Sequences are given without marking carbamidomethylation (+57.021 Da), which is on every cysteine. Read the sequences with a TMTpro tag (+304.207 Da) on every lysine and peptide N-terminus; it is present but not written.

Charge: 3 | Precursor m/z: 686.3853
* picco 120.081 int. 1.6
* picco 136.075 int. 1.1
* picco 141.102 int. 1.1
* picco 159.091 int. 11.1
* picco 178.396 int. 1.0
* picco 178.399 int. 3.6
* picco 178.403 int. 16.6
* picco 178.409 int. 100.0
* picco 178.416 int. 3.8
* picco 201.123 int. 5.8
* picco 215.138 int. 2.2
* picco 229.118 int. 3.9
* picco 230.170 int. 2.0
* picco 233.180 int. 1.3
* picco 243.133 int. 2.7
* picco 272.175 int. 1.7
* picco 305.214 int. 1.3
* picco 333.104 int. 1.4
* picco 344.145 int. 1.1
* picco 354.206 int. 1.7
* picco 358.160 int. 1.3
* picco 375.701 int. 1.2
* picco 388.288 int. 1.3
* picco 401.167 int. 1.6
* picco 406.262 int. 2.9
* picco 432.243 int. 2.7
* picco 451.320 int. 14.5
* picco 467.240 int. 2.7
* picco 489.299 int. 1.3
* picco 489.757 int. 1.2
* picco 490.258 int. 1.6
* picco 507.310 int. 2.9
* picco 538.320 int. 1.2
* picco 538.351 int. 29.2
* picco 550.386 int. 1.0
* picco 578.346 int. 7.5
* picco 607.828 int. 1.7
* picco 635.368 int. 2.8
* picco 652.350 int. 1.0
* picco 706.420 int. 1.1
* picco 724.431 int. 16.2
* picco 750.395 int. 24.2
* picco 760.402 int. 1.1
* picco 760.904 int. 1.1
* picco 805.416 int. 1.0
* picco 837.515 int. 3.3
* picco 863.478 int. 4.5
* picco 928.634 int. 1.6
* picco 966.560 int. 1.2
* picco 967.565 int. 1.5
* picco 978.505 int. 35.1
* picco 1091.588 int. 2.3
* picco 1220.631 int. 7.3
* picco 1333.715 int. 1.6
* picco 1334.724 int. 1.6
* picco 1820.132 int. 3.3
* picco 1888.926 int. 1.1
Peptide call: TTAGDIDIELWSK [99%]
PTMs: only the fixed ones | Formula: C80[13C]14H151N17[15N]4O29 | Cleavages seen: 12 of 12 | Measured neutral mass: 2056.134 Da
Peaks accounted for:
m/z 159.091: Imm-W
m/z 201.123: internal DI-CO
m/z 215.138: internal IE-CO
m/z 229.118: internal DI
m/z 243.133: internal IE
m/z 305.214: tag ion
m/z 344.145: internal DID
m/z 354.206: y3-NH3 2+
m/z 358.160: internal DIE
m/z 401.167: internal GDID
m/z 406.262: b1
m/z 451.320: y1
m/z 489.299: b2-H2O
m/z 507.310: b2
m/z 538.351: y2
m/z 578.346: b3
m/z 635.368: b4
m/z 706.420: y3-H2O
m/z 724.431: y3
m/z 750.395: b5
m/z 837.515: y4
m/z 863.478: b6
m/z 966.560: y5
m/z 978.505: b7
m/z 1091.588: b8
m/z 1220.631: b9
m/z 1333.715: b10
m/z 1334.724: b10 M+1

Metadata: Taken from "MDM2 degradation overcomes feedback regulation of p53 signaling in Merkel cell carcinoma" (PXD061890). Organism: Homo sapiens. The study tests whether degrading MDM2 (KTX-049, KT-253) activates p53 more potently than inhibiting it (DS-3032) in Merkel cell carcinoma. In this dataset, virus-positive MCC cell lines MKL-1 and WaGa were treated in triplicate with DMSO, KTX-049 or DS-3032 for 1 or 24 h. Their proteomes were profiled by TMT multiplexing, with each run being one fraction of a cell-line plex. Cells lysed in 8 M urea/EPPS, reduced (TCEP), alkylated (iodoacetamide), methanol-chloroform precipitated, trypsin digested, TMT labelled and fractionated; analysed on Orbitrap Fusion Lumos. The protease here was trypsin. Tandem mass spectra were obtained on Orbitrap Fusion Lumos by means of HCD fragmentation.